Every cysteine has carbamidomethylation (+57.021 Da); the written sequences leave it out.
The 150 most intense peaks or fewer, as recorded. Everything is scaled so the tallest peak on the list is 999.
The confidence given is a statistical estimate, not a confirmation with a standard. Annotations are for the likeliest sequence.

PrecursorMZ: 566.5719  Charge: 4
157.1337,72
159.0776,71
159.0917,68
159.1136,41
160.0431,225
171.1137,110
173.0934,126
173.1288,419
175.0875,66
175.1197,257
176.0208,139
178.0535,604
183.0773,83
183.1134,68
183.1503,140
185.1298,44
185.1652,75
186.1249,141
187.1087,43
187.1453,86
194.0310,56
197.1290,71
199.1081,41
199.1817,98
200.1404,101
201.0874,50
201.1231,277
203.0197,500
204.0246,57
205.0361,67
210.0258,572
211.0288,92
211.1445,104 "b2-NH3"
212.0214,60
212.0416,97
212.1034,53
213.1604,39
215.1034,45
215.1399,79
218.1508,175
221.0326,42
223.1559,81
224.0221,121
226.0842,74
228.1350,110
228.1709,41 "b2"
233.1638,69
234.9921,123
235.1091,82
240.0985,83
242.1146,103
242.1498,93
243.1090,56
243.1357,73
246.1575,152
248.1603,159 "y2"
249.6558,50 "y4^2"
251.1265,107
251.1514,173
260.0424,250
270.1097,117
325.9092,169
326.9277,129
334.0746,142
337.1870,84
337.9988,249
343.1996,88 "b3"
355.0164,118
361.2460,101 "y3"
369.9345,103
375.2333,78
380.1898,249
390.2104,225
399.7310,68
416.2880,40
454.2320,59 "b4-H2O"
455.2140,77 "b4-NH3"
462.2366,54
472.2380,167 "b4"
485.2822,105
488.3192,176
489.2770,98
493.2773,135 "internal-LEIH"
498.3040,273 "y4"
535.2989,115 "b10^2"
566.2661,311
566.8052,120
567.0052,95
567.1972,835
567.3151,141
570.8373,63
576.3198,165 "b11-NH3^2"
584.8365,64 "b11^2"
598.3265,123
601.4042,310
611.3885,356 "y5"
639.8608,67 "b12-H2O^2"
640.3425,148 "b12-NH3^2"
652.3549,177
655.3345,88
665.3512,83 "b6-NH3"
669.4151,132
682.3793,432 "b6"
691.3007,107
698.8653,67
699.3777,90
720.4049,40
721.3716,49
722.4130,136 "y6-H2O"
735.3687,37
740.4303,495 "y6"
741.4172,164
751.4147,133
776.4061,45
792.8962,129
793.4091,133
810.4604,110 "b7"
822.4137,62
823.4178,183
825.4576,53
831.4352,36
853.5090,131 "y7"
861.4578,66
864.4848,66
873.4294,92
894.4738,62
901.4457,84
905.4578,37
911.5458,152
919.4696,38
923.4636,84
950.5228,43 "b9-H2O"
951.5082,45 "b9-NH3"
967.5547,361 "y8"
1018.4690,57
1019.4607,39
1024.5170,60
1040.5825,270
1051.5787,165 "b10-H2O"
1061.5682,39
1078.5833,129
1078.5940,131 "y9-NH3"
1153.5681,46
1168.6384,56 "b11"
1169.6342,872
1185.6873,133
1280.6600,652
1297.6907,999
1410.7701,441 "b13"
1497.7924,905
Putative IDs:
1) KVDEPIKSATVQNLEIHITK - 99%
Share of listed intensity explained: 21% | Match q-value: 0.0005 | Protein match: Aspartate--tRNA ligase, cytoplasmic (DPS1, P04802) | Protein's organism: Saccharomyces cerevisiae

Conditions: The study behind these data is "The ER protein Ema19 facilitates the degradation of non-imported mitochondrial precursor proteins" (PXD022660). Organisms in this study: Chlamydomonas reinhardtii and Saccharomyces cerevisiae. Proteins were proteolysed with trypsin. Tandem mass spectra were obtained on Q Exactive HF. Where isotope peaks gave a fragment's charge, it was converted to its singly charged m/z.